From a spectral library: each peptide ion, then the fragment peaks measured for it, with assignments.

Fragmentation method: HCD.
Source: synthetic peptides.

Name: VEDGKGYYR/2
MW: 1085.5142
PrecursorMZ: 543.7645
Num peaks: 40
129.102 10
175.119 7 y1
186.124 6 internal-GK
201.123 33 a2
229.118 36 b2
283.140 5
299.138 3
301.150 7 internal-DGK
338.180 5 y2
343.685 3 y5²⁺
344.145 19 b3
372.195 29 y6²⁺
394.174 2
401.168 5 b4
420.704 2 y7-H2O²⁺
421.199 3 y7-NH3²⁺
429.709 100 y7²⁺
485.224 28 y8-H2O²⁺
494.230 69 y8²⁺
499.219 2
501.245 6 y3
511.255 3 b5-H2O
525.754 9
529.260 8 b5
534.239 3
534.758 37 precursor-H2O²⁺
539.255 6
539.511 3
558.267 66 y4
586.285 2 b6
662.319 3
662.655 4
662.989 3
686.363 8 y5
743.384 34 y6
749.347 3 b7
841.388 3 y7-NH3
858.411 63 y7
912.409 3 b8
987.452 11 y8
Chance of being right: 99%